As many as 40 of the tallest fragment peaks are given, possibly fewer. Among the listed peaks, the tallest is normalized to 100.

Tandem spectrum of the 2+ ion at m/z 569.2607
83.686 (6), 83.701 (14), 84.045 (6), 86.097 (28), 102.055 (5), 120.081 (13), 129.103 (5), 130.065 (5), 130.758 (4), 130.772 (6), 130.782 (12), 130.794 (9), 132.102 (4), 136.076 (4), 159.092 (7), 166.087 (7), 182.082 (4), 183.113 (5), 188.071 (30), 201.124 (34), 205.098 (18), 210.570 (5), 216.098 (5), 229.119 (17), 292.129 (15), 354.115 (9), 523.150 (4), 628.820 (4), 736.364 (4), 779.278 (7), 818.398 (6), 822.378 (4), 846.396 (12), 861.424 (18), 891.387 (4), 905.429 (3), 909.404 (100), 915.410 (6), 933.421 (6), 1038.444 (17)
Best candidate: VESGRMWSW
Estimated confidence: high
Modified residues: none | Calculated mass: 1136.5073 Da | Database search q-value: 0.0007 | Observed mass: 1136.507 Da | Order not shown by the fragments: G4-W7
Fragment matches:
83.686 6 n/a
83.701 14 n/a
84.045 6 immonium E-H2O
86.097 28 n/a
102.055 5 immonium E
120.081 13 n/a
129.103 5 n/a
130.065 5 n/a
130.758 4 n/a
130.772 6 n/a
130.782 12 n/a
130.794 9 n/a
132.102 4 n/a
136.076 4 n/a
159.092 7 immonium W
166.087 7 n/a
182.082 4 n/a
183.113 5 n/a
188.071 30 n/a
201.124 34 a2
205.098 18 y1
210.570 5 n/a
216.098 5 n/a
229.119 17 b2
292.129 15 y2
354.115 9 n/a
523.150 4 n/a
628.820 4 n/a
736.364 4 n/a
779.278 7 n/a
818.398 6 a7
822.378 4 y6
846.396 12 b7
861.424 18 n/a
891.387 4 y7-H2O
905.429 3 a8
909.404 100 y7
915.410 6 b8-H2O
933.421 6 b8
1038.444 17 y8

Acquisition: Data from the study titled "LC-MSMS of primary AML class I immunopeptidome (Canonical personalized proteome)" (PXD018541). Organism: Homo sapiens. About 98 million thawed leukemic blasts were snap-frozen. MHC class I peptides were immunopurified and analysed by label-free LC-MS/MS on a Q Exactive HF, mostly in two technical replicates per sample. Experimental condition: material: xenograft tumor from NSG mouse; clinical group: acute myeloid leukemia; extract: MHC class I peptides. Enzyme: none (no digestion step). Spectra were acquired on Q Exactive HF.